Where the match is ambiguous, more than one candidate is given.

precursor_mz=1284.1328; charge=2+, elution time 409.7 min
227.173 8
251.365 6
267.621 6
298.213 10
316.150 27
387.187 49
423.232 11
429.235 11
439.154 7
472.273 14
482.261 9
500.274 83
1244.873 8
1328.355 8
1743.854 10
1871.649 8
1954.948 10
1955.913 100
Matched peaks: 423.232: y3; 1954.948: y17; 316.150: b3; 429.235: b4; 500.274: b5; 482.261: b5-H2O; 298.213: internal LIA
Candidate peptides:
  SDLIAIPDFNSGAMENWGLITFR: 60%
Neutral mass: 2566.251 Da

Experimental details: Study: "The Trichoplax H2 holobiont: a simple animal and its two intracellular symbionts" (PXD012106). Taxon: Trichoplax sp. H2. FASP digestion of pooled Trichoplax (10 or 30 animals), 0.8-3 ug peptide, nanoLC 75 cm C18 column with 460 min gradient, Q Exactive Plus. Recorded for this sample: material: whole animals. Proteins were cut into peptides with trypsin. Fragmentation used: HCD.